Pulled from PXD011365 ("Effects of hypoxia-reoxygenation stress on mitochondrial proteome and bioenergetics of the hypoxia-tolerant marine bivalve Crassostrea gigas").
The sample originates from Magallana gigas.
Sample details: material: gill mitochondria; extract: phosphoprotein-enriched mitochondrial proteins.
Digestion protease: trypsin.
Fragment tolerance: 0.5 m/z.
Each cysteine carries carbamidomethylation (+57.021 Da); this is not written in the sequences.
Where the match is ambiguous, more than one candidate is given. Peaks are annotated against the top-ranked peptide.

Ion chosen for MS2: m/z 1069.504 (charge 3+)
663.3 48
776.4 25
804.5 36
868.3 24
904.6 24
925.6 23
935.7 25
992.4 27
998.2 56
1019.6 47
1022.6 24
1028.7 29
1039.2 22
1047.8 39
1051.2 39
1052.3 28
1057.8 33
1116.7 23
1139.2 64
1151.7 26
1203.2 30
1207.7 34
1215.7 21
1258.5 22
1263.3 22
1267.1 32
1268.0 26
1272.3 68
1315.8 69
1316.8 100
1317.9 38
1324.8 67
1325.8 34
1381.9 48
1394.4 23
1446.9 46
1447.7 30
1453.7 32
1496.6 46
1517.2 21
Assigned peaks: 663.3 (y5), 776.4 (y6), 868.3 (y14(2+)), 904.6 (y7), 925.6 (y15(2+)), 935.7 (b16(2+)), 998.2 (y25(3+)), 1019.6 (y8), 1028.7 (b18(2+)), 1139.2 (y19(2+)), 1151.7 (b20(2+)), 1203.2 (y20(2+)), 1207.7 (y10), 1215.7 (b21(2+) or a11), 1263.3 (b22-18(2+)), 1267.1 (y21(2+)), 1272.3 (b22(2+)), 1324.8 (y22(2+)), 1446.9 (y24(2+)), 1496.6 (y25(2+))
Call: TIVMLDQQGEQLDRIEEGMDQINQDMR picked at isotope +1
Reliability: likely
Other possibilities: TLVMLDEQGEQLDRIEEGMDQINQDMR [long shot]; TLVMIDEQGEQLDRIEEGMDQINQDMR [long shot]